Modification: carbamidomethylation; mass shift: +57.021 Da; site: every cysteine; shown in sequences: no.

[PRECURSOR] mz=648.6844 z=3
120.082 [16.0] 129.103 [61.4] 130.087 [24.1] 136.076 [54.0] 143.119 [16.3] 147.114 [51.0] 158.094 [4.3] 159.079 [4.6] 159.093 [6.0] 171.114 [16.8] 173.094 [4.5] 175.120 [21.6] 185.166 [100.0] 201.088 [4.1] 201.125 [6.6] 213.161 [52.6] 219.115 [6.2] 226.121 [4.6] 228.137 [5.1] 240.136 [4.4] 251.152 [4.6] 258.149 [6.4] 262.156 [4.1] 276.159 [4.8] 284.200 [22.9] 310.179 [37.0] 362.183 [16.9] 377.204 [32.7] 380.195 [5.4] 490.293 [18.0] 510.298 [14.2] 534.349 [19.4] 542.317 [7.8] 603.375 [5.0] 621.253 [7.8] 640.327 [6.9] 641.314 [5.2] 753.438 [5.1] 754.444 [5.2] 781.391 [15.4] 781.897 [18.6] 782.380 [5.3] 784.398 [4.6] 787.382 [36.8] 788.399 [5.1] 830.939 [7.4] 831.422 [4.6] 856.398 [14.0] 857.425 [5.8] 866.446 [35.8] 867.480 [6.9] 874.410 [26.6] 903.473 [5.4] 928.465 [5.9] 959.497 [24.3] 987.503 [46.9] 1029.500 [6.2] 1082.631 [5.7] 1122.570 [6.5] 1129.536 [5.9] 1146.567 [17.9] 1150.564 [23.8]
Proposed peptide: IVAVTGEKDQDNALITEK
Match confidence: 99%
Modifications: none
Molecular formula: C83H142N22O31
Mass error: +5.3 ppm
Intensity explained: 48%
Bonds covered: 10 of 17
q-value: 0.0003
Neutral mass: 1943.031 Da
Order taken from the database: I1-V2, T5-K8, D9-Q10, D11-A13
Identified fragments: a2 at 185.166, y1-H2O at 129.103, b2 at 213.161, y1 at 147.114, y16 2+ at 866.446, y3 at 377.204, y1-NH3 at 130.087, b3 at 284.200, y14 2+ 13C at 781.897, y4 at 490.293, y10 at 1146.567, y14 2+ at 781.391, y15 2+ at 830.939, y2-H2O at 258.149, y10-NH3 at 1129.536, y16-H2O 2+ at 857.425, y8 at 903.473, y5 at 603.375, y2 at 276.159

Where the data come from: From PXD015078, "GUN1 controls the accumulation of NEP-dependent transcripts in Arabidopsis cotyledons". The specimen is from Arabidopsis thaliana. Experimental condition: strain: Col-0; genotype: wild type; material: seedlings (cotyledons); treatment: lincomycin; time: 6 days after sowing; extract: soluble protein fraction. Proteins were digested with trypsin. The mass spectrometer was Q Exactive.